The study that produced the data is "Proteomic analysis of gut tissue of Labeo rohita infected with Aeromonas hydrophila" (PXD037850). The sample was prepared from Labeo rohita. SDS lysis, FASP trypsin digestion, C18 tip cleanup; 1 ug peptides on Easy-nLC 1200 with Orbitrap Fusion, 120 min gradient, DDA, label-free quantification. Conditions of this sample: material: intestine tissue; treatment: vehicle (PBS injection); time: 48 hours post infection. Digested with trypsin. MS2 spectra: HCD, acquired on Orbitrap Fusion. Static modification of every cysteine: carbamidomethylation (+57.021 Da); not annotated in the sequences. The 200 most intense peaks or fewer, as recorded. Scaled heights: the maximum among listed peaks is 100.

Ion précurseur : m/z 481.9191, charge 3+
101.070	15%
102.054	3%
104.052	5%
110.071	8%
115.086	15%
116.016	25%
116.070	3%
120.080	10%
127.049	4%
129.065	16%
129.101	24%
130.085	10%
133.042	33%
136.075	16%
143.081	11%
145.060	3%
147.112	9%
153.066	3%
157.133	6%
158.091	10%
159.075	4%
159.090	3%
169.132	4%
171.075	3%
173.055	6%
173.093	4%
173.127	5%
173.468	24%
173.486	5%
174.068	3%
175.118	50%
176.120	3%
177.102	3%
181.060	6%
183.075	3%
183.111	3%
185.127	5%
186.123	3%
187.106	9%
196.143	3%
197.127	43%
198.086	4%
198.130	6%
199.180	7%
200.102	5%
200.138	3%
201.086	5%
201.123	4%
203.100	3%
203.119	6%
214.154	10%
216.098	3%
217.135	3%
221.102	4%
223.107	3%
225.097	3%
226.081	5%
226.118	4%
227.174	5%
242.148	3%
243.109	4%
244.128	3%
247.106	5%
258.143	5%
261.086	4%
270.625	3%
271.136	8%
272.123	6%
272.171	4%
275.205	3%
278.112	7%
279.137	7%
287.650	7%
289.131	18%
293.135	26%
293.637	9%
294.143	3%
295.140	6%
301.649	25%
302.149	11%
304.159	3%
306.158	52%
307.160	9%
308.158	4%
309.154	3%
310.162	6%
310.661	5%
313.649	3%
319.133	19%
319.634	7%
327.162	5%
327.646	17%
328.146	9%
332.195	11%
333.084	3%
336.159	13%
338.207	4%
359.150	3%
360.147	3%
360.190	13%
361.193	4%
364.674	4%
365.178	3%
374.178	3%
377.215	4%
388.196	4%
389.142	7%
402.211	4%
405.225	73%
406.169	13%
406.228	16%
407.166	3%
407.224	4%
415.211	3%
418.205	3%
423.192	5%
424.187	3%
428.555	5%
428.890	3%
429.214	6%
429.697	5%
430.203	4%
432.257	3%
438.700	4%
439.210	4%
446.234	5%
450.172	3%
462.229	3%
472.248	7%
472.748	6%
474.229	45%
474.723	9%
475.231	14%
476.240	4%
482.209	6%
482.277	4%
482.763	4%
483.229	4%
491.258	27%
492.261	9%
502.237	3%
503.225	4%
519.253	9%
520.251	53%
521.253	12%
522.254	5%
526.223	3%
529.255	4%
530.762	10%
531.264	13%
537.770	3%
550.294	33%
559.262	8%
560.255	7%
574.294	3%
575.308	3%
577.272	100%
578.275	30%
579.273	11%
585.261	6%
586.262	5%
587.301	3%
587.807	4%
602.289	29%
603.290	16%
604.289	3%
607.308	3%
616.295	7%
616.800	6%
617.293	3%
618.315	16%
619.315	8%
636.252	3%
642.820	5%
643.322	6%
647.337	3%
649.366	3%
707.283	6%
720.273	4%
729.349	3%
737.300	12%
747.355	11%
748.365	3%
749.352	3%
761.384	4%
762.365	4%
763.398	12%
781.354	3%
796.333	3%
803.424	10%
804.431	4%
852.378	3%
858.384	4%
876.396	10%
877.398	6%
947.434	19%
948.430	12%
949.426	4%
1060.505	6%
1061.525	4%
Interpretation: AAQLLAEEGEKER
Estimated confidence: confident, 99%
Next best: none
Modifications: none | Monoisotopic mass: 1442.7365 Da | Error: -0.7 ppm | Share of listed intensity explained: 18% | Protein: Cell cycle progression protein 1 (H4Q32_017659, A0ABQ8LY20) | Species: Labeo rohita | Stretches of unproven order: G9-E10
Fragment annotation: imm. Q (101.070), imm. E (102.054), a2+ (115.086), b2+ (143.081), y1-NH3+ (158.091), y1+ (175.118), y1+ 13C (176.120), b3+ (271.136), y2+ (304.159), y6++ (374.178), y7-H2O++ (429.697), y7-H2O++ 13C (430.203), y3+ (432.257), y7++ (438.700), y8++ (474.229), y9++ (530.762), y9++ 13C (531.264), y10++ (587.301), y10++ 13C (587.807), y5+ (618.315), y5+ 13C (619.315), y11-NH3++ (642.820), y11-NH3++ 13C (643.322), y6-H2O+ (729.349), y6+ (747.355), y6+ 13C (748.365), y7-H2O+ (858.384), y7+ (876.396), y7+ 13C (877.398), y8+ (947.434), y8+ 13C (948.430), y8+ 13C2 (949.426), y9+ (1060.505)